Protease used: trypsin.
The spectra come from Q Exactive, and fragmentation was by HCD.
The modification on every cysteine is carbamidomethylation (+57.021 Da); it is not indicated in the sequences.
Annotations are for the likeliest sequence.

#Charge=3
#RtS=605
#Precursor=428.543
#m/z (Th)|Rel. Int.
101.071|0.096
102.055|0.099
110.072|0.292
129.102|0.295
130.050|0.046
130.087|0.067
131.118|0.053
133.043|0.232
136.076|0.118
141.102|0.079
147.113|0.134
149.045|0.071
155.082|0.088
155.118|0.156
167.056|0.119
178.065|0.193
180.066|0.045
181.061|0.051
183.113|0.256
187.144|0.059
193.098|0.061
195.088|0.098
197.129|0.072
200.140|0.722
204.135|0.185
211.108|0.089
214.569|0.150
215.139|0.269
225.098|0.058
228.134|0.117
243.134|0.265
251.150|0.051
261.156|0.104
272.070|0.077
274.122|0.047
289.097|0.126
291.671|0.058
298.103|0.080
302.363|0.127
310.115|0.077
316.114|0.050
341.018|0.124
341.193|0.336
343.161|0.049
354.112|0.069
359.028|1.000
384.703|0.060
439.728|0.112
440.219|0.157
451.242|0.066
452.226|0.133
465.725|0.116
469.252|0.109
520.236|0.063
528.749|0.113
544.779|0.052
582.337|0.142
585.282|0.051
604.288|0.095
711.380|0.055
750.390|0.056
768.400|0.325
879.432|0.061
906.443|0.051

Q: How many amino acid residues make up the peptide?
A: The peptide is 11 residues long.

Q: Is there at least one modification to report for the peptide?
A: No modification to report.

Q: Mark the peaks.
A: 101.071 [immonium Q]; 102.055 [immonium E]; 110.072 [immonium H]; 129.102 [y1-H2O]; 130.087 [y1-NH3]; 133.043 [immonium C(cam)]; 147.113 [y1]; 200.140 [a2]; 204.135 [y2]; 211.108 [b2-NH3]; 228.134 [b2]; 291.671 [y5^2]; 341.193 [y3]; 384.703 [y7^2]; 439.728 [y8-H2O^2]; 440.219 [y8-NH3^2]; 451.242 [y4-H2O]; 452.226 [y4-NH3]; 469.252 [y4]; 520.236 [y9-NH3^2]; 528.749 [y9^2]; 582.337 [y5]; 711.380 [y6]; 750.390 [y7-H2O]; 768.400 [y7]; 879.432 [y8-NH3]

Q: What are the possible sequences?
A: {"NLCQGEIQHGK": 0.99}

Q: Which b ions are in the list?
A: b2.

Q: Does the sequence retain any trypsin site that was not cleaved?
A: None were missed.

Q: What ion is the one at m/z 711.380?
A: It is y6 at m/z 711.380: the last 6 residues (EIQHGK), charge 1+.